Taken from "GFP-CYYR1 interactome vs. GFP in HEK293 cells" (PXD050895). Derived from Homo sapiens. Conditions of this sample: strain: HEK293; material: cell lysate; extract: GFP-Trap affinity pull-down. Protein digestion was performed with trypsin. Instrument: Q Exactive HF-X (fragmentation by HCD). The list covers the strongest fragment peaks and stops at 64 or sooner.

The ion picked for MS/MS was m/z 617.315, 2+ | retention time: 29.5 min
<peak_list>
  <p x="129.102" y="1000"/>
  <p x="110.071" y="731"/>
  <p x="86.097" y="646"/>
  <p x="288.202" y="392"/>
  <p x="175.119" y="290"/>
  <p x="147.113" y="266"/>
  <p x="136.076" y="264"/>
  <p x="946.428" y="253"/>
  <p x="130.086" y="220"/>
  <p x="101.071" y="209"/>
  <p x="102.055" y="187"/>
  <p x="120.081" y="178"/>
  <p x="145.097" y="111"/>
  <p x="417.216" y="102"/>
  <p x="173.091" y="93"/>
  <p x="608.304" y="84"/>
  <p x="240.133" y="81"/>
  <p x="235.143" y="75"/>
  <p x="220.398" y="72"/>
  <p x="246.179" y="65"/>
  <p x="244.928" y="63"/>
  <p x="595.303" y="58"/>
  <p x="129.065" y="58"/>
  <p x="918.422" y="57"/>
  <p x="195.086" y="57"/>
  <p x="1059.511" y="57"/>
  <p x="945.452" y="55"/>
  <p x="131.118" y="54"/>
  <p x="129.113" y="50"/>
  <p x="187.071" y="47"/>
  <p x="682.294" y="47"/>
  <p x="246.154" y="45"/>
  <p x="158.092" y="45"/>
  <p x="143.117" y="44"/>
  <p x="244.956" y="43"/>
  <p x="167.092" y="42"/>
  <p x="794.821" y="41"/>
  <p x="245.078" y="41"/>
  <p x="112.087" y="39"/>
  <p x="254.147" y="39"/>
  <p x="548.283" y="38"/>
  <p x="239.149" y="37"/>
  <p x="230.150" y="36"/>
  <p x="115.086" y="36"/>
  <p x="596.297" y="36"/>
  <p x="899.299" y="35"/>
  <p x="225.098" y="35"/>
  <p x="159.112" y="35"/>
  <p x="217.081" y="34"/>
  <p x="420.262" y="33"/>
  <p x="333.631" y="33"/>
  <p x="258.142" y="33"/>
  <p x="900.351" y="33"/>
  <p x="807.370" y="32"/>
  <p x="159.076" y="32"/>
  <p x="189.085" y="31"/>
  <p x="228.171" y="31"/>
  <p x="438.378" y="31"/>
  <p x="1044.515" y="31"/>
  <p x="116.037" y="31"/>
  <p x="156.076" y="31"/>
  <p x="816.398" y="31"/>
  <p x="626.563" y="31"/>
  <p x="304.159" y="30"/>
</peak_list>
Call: ATVEREMELR (firm)
Theoretical neutral mass: 1232.6183 Da
Matched intensity: 36%
Backbone bonds with an ion: 5 of 9
Measured neutral mass: 1232.615 Da
Residues whose order the peaks leave open: A1-T2, V3-E4, R5-E6, M7-E8
Fragment ions:
- 175.12: y1
- 288.20: y2
- 548.28: y4
- 417.22: y6²⁺
- 173.09: b2
- 946.43: b8
- 1059.51: b9
- 158.09: y1-NH3
- 816.40: y6-NH3
- 945.45: y7-NH3
- 1044.52: y8-NH3
- 254.15: b3-H2O
- 145.10: a2
- 608.30: precursor-H2O²⁺
- 86.10: immonium L/I
- 102.06: immonium E
- 112.09: immonium R-NH3
- 129.11: immonium R